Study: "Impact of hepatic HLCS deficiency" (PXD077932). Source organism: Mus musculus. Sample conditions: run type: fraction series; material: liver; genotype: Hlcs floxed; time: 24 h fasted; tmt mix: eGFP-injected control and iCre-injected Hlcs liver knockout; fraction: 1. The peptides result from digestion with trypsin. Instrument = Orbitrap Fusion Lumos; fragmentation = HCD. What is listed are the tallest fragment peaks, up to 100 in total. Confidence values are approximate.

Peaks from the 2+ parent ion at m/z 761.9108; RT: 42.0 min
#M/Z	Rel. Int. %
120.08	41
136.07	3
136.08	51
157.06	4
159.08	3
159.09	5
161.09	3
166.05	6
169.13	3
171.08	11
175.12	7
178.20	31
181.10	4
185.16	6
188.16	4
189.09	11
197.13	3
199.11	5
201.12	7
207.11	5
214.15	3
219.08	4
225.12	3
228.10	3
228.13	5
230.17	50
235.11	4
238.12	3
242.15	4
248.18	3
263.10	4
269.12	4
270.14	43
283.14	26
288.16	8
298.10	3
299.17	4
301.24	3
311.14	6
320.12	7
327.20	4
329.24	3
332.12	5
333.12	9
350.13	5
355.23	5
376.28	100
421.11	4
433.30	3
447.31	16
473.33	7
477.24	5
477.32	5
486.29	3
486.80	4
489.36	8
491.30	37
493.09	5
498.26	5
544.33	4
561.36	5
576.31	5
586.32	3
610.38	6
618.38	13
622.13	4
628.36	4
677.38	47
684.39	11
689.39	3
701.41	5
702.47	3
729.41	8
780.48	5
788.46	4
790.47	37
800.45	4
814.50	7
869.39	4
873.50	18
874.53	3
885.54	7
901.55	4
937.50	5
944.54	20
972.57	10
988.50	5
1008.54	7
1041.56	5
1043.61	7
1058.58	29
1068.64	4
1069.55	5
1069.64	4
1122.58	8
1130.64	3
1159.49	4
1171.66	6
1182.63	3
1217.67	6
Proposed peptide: STVINAM(+15.99)LWDK(+229.16)
ID confidence: 0.99
Also possible: nothing close
Modified residues: oxidation on M7 and a TMT 6/10/11-plex tag on K11
Chemical formula: C65[13C]4H112N15[15N]O20S
Theoretical neutral mass: 1521.8064 Da
Backbone bonds with an ion: 9 of 10
Source protein: Mitofusin-2 (Mfn2, Q80U63)
Location: 110-120
Organism: Mus musculus
What each peak is: 159.09 imm(W), 161.09 a2+, 171.08 b2-H2O+, 189.09 b2+, 230.17 intact tag, 270.14 b3-H2O+, 288.16 b3+, 299.17 INA internal, 327.20 VIN internal, 333.12 NAM(+15.99) internal, 376.28 y1+, 491.30 y2+, 498.26 b5-NH3+, 586.32 b6+, 677.38 y3+, 790.47 y4+, 873.50 y5-CH4SO+, 937.50 y5+, 944.54 y6-CH4SO+, 1008.54 y6+, 1058.58 y7-CH4SO+, 1122.58 y7+, 1171.66 y8-CH4SO+